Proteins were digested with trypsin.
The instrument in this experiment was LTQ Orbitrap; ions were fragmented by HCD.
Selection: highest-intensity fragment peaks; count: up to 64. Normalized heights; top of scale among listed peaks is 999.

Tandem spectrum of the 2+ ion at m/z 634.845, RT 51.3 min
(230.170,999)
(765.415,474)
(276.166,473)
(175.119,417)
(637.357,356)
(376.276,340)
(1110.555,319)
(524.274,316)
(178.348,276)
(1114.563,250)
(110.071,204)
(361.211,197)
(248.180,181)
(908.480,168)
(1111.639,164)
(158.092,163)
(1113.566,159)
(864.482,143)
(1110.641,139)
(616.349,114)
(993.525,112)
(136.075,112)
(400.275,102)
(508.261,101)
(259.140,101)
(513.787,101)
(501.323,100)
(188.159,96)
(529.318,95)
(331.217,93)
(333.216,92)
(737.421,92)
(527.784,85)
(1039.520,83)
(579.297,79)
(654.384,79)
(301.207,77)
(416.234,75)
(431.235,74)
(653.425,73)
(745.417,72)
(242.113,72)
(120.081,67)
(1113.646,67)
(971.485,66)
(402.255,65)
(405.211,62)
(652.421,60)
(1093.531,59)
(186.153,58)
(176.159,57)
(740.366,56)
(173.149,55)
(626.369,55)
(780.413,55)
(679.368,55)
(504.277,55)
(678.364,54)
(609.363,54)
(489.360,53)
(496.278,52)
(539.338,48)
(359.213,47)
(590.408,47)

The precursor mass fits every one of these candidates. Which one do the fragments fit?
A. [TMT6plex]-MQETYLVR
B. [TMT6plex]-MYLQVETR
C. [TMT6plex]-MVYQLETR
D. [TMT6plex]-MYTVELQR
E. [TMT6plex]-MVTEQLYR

[TMT6plex]-MYLQVETR, option B.

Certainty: 0.99
Peak assignments: immonium Y (136.08); y1-NH3 (158.09); y1 (175.12); intact tag (230.17); y2-NH3 (259.14); y2 (276.17); a1 (333.22); b1 (361.21); y3 (405.21); a2 (496.28); y4 (504.28); b2 (524.27); a3 (609.36); b3 (637.36); a4 (737.42); y6 (745.42); b4 (765.42); b5 (864.48); y7 (908.48); b6 (993.53)